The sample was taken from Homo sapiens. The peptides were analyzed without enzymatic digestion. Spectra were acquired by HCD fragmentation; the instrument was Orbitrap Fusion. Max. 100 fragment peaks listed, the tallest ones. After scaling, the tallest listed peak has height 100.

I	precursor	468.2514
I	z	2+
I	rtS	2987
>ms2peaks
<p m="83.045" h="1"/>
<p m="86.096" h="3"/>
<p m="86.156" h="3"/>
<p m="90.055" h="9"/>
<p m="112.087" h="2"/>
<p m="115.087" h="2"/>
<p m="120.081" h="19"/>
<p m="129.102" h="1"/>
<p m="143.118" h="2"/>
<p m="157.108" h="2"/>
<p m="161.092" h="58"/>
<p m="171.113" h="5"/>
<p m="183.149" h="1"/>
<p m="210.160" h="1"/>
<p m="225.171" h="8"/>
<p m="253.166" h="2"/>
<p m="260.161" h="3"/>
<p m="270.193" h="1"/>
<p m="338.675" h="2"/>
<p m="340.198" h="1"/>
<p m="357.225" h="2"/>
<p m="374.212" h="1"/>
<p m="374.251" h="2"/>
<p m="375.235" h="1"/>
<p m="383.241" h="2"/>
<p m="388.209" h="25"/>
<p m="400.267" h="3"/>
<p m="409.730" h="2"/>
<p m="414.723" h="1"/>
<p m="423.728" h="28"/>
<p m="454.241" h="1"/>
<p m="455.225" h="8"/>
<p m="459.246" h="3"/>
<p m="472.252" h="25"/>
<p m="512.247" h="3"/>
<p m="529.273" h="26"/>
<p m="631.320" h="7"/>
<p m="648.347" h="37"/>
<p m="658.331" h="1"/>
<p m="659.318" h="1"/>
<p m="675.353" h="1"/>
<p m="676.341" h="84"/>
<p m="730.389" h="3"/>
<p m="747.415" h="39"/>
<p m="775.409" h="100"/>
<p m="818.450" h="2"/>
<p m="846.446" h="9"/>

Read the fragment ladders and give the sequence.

Taking the precursor at m/z 468.2514 with its charge of 2+, we get a neutral mass of 934.488 Da.

Here is the y series, read from the C-terminus and starting from water plus a proton (19.018):
y1 90.055: +71.037 = A
y2 161.092: +71.037 = A
y3 260.161: +99.069 = V
MH+ exceeds the last y ion by 675.33, corresponding to a gap, not read here

We read the b series from the N-terminus, starting from a proton (1.007):
b2 270.193: +269.186 = a mass that would fit L/I + R
b3 357.225: +87.032 = S
b4 472.252: +115.027 = D
b5 529.273: +57.021 = G
b6 676.341: +147.068 = F
b7 775.409: +99.068 = V
b8 846.446: +71.037 = A
Final b -> MH+ less water: 71.04 = A

Putting the steps together: <gap 269.186>SDGFVAA. This is not a full sequence.

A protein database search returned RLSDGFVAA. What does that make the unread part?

Gap 269.186 -> RL (269.185)
Whole peptide: calculated 934.487 Da, measured 934.488.

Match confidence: near certain, 99%
Assigned peaks: {"86.096": "Imm-L/I", "90.055": "y1", "112.087": "Imm-R-17", "120.081": "Imm-F", "143.118": "internal VA-28", "161.092": "y2", "171.113": "internal VA", "253.166": "b2-17", "260.161": "y3", "270.193": "b2", "338.675": "b6(2+)", "340.198": "b3-17", "357.225": "b3", "388.209": "b7(2+)", "414.723": "b8-18(2+)", "423.728": "b8(2+)", "454.241": "b4-18", "455.225": "b4-17", "459.246": "precursor-18(2+)", "472.252": "b4", "512.247": "b5-17", "529.273": "b5", "648.347": "a6", "658.331": "b6-18", "659.318": "b6-17", "676.341": "b6", "747.415": "a7", "775.409": "b7", "818.450": "a8", "846.446": "b8"}